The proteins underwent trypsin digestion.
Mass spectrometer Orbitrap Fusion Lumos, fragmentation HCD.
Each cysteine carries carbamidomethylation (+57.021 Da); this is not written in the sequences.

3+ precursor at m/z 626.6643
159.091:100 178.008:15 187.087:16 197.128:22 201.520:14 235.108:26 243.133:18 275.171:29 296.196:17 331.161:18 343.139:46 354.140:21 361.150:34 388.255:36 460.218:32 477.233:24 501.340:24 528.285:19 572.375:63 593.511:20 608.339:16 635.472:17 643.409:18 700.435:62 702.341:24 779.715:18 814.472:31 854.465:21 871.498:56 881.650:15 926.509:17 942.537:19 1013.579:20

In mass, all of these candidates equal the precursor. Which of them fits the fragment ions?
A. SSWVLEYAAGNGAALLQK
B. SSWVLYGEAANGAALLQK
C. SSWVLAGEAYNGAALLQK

It's A: SSWVLEYAAGNGAALLQK. In terms of matched b and y ions, the counts are 13 for A, 9 for B and 9 for C.

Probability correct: 99%
What each peak is: 159.09 -> imm W, 572.38 -> y_5, 700.44 -> y_7, 871.50 -> y_9, 343.14 -> b_3-H2O, 388.26 -> y_3, 361.15 -> b_3, 460.22 -> b_4, 814.47 -> y_8, 275.17 -> y_2, 235.11 -> int(YA), 501.34 -> y_4, 477.23 -> int(LEYA), 702.34 -> b_6, 854.47 -> y_9-NH3, 1013.58 -> y_11, 528.29 -> int(WVLE), 942.54 -> y_10, 643.41 -> y_6, 243.13 -> int(LE)